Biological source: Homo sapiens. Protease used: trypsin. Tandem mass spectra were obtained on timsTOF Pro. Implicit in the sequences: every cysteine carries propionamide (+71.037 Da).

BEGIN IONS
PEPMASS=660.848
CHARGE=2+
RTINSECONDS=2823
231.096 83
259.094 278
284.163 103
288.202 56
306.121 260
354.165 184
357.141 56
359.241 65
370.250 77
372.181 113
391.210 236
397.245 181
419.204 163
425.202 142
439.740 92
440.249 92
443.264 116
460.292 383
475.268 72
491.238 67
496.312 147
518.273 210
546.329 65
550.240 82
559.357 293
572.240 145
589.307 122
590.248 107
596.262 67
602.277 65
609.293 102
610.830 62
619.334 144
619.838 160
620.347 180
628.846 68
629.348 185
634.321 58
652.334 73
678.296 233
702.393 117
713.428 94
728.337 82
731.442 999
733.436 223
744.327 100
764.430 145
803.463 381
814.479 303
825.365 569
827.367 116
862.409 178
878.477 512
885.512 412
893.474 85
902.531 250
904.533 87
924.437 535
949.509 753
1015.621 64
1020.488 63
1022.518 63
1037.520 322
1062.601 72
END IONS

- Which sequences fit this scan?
  SPVLVFQCNSR
Certainty: high, 99%

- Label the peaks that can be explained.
  550.24 is y(4)+; 678.30 is y(5)+ +Q; 825.37 is y(6)+ +F; 924.44 is y(7)+ +V; 1037.52 is y(8)+ +L; 284.16 is b(3)+ +SPV; 397.25 is b(4)+ +L; 496.31 is b(5)+ +V; 1020.49 is y(8)-NH3+; 652.33 is parent-NH3++

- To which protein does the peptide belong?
  E3 ubiquitin-protein ligase parkin (PRKN, O60260), residues 246 to 256.